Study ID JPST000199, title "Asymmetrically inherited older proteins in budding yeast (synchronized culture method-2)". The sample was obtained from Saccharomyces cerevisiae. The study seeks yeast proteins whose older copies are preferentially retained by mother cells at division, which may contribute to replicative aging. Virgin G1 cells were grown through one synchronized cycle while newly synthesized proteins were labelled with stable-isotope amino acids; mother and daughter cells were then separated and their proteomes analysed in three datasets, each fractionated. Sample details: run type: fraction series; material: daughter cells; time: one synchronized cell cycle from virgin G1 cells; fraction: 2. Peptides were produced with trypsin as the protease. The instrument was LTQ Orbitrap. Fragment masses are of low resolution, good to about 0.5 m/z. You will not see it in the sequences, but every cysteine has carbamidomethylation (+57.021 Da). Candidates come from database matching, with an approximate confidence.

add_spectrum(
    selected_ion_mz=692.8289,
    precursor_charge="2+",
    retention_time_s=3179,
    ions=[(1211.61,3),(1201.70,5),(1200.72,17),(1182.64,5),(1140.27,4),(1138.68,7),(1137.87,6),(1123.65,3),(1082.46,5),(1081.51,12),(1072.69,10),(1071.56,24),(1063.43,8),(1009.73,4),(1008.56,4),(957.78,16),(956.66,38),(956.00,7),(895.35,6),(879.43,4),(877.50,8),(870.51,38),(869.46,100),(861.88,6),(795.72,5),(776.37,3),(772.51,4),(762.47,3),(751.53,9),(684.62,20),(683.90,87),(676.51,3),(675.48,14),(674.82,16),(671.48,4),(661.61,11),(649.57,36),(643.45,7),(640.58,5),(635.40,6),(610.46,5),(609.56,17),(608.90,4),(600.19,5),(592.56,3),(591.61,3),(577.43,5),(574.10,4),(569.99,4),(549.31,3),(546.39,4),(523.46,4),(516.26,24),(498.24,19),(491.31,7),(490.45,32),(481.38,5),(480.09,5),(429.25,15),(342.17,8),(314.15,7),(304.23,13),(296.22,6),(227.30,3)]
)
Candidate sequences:
* SPEDSPYLWER[Label:13C(6)], 99%
Theoretical neutral mass: 1383.6402 Da
Mass error: +2.2 ppm
Explained intensity: 61%
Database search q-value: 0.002
Protein match: Glycogen debranching enzyme (GDB1, Q06625)
Residues: 507-517
Taxon: Saccharomyces cerevisiae
Residues whose order the peaks leave open: L8-R11
Peak labels:
609.56 y4
772.51 y5
869.46 y6
956.66 y7
1071.56 y8
1200.72 y9
649.57 y10 2+
314.15 b3
429.25 b4
516.26 b5
776.37 b7
1182.64 y9-H2O
296.22 b3-H2O
498.24 b5-H2O
683.90 precursor-H2O 2+
610.46 y4 iso1
870.51 y6 iso1
957.78 y7 iso1
1072.69 y8 iso1
1201.70 y9 iso1